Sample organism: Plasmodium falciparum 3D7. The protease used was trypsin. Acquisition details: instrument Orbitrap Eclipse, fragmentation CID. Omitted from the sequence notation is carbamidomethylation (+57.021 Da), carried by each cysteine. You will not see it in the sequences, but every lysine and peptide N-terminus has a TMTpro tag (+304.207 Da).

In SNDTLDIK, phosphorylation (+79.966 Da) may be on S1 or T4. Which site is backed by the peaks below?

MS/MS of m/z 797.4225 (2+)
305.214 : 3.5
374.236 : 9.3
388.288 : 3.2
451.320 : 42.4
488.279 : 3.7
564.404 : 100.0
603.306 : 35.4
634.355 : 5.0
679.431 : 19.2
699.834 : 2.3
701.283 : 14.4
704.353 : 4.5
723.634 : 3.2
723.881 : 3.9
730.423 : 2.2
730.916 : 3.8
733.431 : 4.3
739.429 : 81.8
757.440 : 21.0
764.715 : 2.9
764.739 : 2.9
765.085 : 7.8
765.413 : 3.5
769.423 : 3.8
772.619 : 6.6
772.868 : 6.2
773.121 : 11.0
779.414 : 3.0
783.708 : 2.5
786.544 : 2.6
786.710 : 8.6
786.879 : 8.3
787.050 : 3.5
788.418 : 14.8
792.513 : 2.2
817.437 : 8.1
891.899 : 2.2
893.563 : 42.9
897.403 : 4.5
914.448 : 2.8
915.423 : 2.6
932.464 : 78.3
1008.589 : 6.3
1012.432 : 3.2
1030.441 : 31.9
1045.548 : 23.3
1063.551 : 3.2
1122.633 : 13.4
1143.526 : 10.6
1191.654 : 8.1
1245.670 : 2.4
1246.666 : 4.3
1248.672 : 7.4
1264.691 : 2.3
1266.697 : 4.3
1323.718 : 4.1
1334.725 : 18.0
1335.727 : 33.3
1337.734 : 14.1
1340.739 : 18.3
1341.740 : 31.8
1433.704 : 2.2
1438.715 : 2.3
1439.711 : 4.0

Fits S1, not T4: b3 at 701.283, y5 at 893.563 and y7 at 1122.633. S1 bears the modification, and the peptide is S[+79.9663]NDTLDIK.

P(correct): 99%
Assigned peaks: {"whole tag": 305.214, "y1": 451.320, "b2-98": 488.279, "y2": 564.404, "b3-98": 603.306, "y3": 679.431, "b3": 701.283, "b4-98": 704.353, "parent-18^2": 788.418, "y4": 792.513, "b5-98": 817.437, "y5": 893.563, "b5-18": 897.403, "b6-98": 932.464, "y6": 1008.589, "b6-18": 1012.432, "b6": 1030.441, "b7-98": 1045.548, "y7": 1122.633, "b7": 1143.526}